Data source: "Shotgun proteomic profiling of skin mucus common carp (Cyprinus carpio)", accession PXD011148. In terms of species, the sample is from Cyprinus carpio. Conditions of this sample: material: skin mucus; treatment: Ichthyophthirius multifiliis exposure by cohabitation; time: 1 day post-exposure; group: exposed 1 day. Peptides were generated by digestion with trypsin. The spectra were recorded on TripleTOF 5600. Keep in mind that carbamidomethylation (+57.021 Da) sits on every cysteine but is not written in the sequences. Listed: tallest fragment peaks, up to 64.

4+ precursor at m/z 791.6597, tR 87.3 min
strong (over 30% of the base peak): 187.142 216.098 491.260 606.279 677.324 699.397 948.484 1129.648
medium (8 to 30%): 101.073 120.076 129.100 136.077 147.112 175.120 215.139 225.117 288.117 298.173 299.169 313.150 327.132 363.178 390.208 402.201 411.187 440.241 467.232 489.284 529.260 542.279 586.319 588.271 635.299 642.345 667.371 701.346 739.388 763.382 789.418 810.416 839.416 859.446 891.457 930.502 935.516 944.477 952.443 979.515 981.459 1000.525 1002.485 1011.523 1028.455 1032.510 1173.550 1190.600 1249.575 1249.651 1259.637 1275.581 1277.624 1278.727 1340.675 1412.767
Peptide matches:
#1 TLQGLEIELQSQLSM(ox)KASLEGTLADTQSR (0.90)
Theoretical neutral mass: 3162.6078 Da
Precursor error: +0.6 ppm
Bond coverage: 11 of 28
Observed mass: 3162.610 Da
Residues whose order the peaks leave open: T1-L2, Q3-E6, I7-A17, L19-E20, T22-L23, Q27-S28
Identified fragments: y1 at 175.120, a2 at 187.142, b2 at 215.139, internal EGT at 288.117, internal LQG at 299.169, y3 at 390.208, y4 at 491.260, y5-H2O at 588.271, y5 at 606.279, b6 at 642.345, y6 at 677.324, y8 at 891.457, y9 at 948.484, y11 at 1190.600, y12-H2O at 1259.637, y12 at 1277.624